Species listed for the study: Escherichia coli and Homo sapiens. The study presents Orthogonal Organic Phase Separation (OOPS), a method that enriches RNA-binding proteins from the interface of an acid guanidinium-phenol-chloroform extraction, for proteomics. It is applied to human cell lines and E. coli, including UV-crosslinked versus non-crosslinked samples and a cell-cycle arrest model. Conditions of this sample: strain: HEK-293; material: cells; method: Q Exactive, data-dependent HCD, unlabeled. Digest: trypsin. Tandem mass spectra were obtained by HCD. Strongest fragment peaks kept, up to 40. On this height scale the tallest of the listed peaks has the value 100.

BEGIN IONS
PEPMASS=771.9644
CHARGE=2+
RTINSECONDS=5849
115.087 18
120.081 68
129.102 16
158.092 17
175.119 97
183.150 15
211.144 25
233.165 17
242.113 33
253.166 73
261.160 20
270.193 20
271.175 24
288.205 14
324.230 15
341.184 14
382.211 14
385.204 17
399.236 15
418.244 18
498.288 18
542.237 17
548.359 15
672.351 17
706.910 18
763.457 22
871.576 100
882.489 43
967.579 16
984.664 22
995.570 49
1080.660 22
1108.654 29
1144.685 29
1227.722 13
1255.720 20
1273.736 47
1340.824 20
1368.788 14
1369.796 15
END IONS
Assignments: 175.12 = y_1, 288.21 = y_2, 548.36 = y_4, 871.58 = y_7, 984.66 = y_8, 1144.69 = y_9, 1273.74 = y_10, 270.19 = b_2, 399.24 = b_3, 672.35 = b_5, 385.20 = b_6²⁺, 882.49 = b_7, 995.57 = b_8, 498.29 = b_8²⁺, 1108.65 = b_9, 1255.72 = b_10, 158.09 = y_1-NH3, 271.18 = y_2-NH3, 418.24 = y_3-NH3, 706.91 = y_11-NH3²⁺, 253.17 = b_2-NH3, 382.21 = b_3-NH3, 542.24 = b_4-NH3, 967.58 = a_8, 1080.66 = a_9, 1227.72 = a_10, 763.46 = precursor-NH3²⁺, 183.15 = int LP-CO, 211.14 = int LP, 233.17 = int IF-CO, 261.16 = int IF, 324.23 = int LPL, 120.08 = imm. F
Potential peptides: {"LREC(+57.02)LPLIIFLR": 0.99}
Modified residues: carbamidomethylation on C4 | Share of listed intensity explained: 88% | Protein's organism: Homo sapiens | Precursor neutral mass: 1541.914 Da